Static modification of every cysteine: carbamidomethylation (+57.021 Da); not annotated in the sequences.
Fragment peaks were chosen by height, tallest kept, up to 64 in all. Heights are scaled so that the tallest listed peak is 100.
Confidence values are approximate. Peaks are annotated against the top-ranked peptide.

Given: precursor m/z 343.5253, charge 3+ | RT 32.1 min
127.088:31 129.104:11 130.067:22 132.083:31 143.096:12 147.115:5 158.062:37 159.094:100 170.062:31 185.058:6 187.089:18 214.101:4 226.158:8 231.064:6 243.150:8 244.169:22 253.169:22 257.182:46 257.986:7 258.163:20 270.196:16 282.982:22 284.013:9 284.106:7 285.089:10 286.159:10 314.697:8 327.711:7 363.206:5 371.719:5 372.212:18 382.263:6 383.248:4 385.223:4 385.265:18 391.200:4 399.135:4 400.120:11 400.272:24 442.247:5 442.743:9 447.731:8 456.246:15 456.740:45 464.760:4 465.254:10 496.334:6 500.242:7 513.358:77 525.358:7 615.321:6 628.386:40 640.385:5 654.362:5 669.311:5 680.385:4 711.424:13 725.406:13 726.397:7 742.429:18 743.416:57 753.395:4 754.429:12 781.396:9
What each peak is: y(1)-H2O (129.104), y(1) (147.115), immonium W (159.094), y(2)-H2O (226.158), int N(+0.98)D (231.064), y(2) (244.169), y(4)++ (257.182), a(2) (258.163), int LR (270.196), b(2) (286.159), y(5)++ (314.697), y(6)-H2O++ (363.206), y(6)++ (372.212), y(3)-H2O (382.263), y(3)-NH3 (383.248), int DLR (385.223), y(3) (400.272), y(7)-H2O++ (456.246), y(7)-NH3++ (456.740), y(7)++ (465.254), y(4)-NH3 (496.334), y(4) (513.358), y(5) (628.386), y(6)-H2O (725.406), y(6) (743.416)
Shortlist:
1. VWN(+0.98)DLRPK	confident, 99%
Modified residues: deamidation on N3; Calculated mass: 1027.5451 Da; Explained intensity: 56%; Cleavages seen: 7 of 7; Protein: Sorting nexin-8 (SNX8, Q9Y5X2)

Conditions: Sample organism: Homo sapiens. The proteins underwent trypsin digestion. Precursor fragmentation: HCD.